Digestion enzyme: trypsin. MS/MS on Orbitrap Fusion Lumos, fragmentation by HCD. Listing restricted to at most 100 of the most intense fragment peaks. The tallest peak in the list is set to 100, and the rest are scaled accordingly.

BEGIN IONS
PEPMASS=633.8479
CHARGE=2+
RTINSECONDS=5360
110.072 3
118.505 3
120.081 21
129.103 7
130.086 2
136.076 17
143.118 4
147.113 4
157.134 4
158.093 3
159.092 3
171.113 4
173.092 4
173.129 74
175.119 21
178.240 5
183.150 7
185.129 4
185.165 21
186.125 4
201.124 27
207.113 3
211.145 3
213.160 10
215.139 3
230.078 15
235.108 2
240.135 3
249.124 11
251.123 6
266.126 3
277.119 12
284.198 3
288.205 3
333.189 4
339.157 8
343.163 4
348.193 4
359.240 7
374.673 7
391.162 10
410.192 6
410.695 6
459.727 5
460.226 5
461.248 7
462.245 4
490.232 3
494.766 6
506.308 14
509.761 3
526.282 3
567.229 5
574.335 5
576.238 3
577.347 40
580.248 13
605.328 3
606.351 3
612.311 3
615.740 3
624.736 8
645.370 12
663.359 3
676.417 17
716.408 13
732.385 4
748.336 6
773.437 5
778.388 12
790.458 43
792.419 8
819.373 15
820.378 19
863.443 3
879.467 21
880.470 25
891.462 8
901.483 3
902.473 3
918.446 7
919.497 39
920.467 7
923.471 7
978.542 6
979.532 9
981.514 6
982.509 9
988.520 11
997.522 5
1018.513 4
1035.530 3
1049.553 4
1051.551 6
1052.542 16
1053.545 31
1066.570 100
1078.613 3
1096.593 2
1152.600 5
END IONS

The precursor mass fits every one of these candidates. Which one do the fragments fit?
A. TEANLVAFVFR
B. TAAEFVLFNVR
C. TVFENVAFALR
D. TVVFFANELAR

C (TVFENVAFALR). Matched b and y ions by option: 1 for A, 4 for B, 11 for C and 4 for D.

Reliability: 99%
Ion assignments:
mz,ion
175.119,y1
288.205,y2
359.240,y3
506.308,y4
577.347,y5
676.417,y6
790.458,y7
919.497,y8
1066.570,y9
201.124,b2
348.193,b3
158.093,y1-NH3
773.437,y7-NH3
901.483,y8-H2O
902.473,y8-NH3
173.129,a2
143.118,int VA-CO
157.134,int AL-CO
171.113,int VA
185.129,int AL
249.124,int FE-CO
277.119,int FE
343.163,int ENV
391.162,int FEN
490.232,int VFEN
120.081,Imm-F
Likely interfering peptide: HQAGADPAAVVYAAIQSAR, 3+, precursor 632.66. Ions: b2 266.126, y3 333.189, y4 461.248, y5 574.335, b6 580.248, y6 645.370, y7 716.408, b8 748.336, b9 819.373, y8 879.467, b10 918.446, y9 978.542